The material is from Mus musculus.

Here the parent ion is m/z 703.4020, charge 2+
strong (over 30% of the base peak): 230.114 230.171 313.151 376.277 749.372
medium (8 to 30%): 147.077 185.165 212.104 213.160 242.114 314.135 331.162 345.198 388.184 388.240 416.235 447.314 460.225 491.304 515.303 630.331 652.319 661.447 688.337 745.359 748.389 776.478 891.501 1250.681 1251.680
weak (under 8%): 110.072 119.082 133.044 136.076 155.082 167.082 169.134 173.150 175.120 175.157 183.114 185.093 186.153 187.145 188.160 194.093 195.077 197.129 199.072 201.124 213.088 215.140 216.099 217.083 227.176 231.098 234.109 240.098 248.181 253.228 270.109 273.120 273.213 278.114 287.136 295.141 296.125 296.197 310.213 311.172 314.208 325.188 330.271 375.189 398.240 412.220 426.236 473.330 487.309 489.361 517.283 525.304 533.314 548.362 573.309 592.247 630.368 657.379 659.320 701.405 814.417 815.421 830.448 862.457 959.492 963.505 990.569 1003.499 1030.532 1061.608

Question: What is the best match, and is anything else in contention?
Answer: [+229.1629]-DAVN[+0.9840]N[+0.9840]ITAK[+229.1629]
Confidence: near certain

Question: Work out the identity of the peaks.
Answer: y1 +K[+229.1629] (376.277); y2 +A (447.314); y3 +T (548.362); y4 +I (661.447); y5 +N[+0.9840] (776.478); y6 +N[+0.9840] (891.501); y7 +V (990.569); y8 +A (1061.608); b1 +[+229.1629]-D (345.198); b2 +A (416.235); b3 +V (515.303); b4 +N[+0.9840] (630.331); b5 +N[+0.9840] (745.359); b7 +IT (959.492); b8 +A (1030.532); a2 (388.240); a3 (487.309); whole tag (230.171)

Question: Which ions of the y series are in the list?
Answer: y1, y2, y3, y4, y5, y6, y7 and y8.

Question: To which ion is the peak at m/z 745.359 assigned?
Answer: Ion: b5. m/z: 745.359. Corresponds to the first 5 residues (DAVNN), charge 1+.